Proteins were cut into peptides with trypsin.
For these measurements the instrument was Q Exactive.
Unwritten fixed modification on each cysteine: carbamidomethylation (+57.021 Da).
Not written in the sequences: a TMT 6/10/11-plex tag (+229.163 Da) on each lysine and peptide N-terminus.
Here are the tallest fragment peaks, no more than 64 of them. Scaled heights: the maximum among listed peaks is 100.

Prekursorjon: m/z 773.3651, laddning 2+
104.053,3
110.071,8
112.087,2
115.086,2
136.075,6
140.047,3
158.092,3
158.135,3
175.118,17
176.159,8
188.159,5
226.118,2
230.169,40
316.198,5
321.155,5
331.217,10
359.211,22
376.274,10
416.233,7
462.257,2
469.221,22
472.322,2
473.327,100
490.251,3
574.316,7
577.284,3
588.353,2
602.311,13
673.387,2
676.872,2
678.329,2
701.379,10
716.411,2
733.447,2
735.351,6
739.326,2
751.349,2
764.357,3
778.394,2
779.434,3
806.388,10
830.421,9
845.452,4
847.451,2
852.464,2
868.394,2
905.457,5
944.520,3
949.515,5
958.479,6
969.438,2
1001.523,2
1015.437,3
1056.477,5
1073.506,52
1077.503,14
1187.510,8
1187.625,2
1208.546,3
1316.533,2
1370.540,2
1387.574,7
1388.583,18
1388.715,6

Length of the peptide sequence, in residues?
The peptide has 12 residues.

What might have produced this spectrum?
EMSTGAVGDMYR, probability 0.99

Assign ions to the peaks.
104.05 imm(M)
112.09 imm(R-NH3)
136.08 imm(Y)
158.09 y1-NH3
175.12 y1
230.17 tag ion
321.16 y2-NH3
331.22 a1
359.21 b1
462.26 a2
469.22 y3
490.25 b2
577.28 b3
678.33 b4
735.35 b5
764.36 prec-H2O 2+
778.39 a6
806.39 b6
868.39 y8
905.46 b7
969.44 y9
1056.48 y10
1077.50 b9
1187.51 y11
1208.55 b10

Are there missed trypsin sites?
Zero missed sites.

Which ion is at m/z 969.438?
It is y9 at m/z 969.438: the last 9 residues (TGAVGDMYR), charge 1+.

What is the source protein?
Dihydroorotate dehydrogenase (quinone), mitochondrial (NEMVEDRAFT_v1g171857, A7SLG1), residues 311 to 322.

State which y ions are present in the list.
y1, y3, y8, y9, y10 and y11.